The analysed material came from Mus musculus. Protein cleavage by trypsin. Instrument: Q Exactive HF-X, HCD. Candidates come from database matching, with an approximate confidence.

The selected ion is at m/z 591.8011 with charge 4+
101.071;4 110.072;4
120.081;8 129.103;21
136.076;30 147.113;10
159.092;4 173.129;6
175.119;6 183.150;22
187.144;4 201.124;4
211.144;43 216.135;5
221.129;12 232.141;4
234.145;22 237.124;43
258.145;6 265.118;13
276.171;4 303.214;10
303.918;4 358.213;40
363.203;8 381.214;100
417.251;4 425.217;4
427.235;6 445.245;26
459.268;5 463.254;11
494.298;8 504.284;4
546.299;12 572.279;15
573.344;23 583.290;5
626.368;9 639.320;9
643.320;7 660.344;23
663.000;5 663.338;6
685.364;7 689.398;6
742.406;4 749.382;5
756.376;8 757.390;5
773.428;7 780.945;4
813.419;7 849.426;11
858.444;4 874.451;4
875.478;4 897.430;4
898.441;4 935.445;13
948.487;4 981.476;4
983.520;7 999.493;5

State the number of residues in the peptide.
A total of 23 residues.

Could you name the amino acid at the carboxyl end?
Arginine, symbol R.

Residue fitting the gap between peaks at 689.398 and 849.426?
The residue mass of cysteine (C) with carbamidomethylation is 160.031, which matches the gap of 160.028.

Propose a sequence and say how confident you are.
1. TYLAPAHVGSGAYGAVC(+57.02)SAIDKR | 99%

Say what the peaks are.
a2 (237.124), immonium Y (136.076), int. YLAP (445.245), b2 (265.118), b5 (546.299), y7 (849.426), y2 (303.214), y19+++ (639.320), y20+++ isotope (663.338), y1 (175.119), b8++ (427.235), y6 (689.398), y17+++ (583.290), b16-H2O++ (749.382), y20+++ (663.000), y8 (948.487), y7++ (425.217), immonium H (110.072)
Probable second peptide in the scan: SLGLQLPDGQR [z=2] - b2 (201.124), b3 (258.145), y5 (572.279), y6 (685.364), y7 (813.419)